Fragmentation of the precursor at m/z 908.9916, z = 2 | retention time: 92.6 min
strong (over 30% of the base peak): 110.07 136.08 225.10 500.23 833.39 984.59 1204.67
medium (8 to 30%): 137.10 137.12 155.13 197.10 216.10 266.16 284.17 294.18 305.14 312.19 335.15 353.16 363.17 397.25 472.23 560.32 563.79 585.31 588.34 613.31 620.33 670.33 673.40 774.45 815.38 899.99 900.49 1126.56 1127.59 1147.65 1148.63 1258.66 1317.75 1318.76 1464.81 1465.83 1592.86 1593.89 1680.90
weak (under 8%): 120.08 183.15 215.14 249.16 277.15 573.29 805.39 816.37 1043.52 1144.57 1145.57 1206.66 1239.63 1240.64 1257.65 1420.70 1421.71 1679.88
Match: HSQFIGYPITLYLEK(+8) (0.60); else HSQFLGYPITLYLEK(+8) (0.35)
Identified fragments for the first candidate: y1 155.13, y2 284.17, y3 397.25, y4 560.32, y5 673.40, y6 774.45, y8 984.59, y9 1147.65, y10 1204.67, y11 1317.75, y12 1464.81, b2 225.10, b3 353.16, b4 500.23, b5 613.31, b6 670.33, b7 833.39, b9 1043.52, b10 1144.57, b11 1257.65, y1-H2O 137.12, y2-H2O 266.16, b3-H2O 335.15, b7-H2O 815.38, b7-NH3 816.37, b10-H2O 1126.56, b10-H2O++ 563.79, b11-NH3 1240.64, b11-H2O++ 620.33, a2 197.10, a4 472.23, a5 585.31, precursor-H2O++ 899.99, IT internal 215.14, SQ internal 216.10, LY-CO internal 249.16, LY internal 277.15, PIT-H2O internal 294.18, PIT internal 312.19, SQF internal 363.17, PITLY internal 588.34, H immonium 110.07, F immonium 120.08, Y immonium 136.08, precursor-H2O++ 13C 900.49, b10 13C 1145.57, b11 13C 1258.66, y11 13C 1318.76, y12 13C 1465.83

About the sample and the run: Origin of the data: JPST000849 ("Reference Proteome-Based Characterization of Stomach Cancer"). This sample is of Homo sapiens origin. Experimental condition: strain: SNU-1; material: cells; health: stomach cancer; fraction: fraction 7. Enzyme: trypsin. Recorded with HCD fragmentation (instrument: Q Exactive).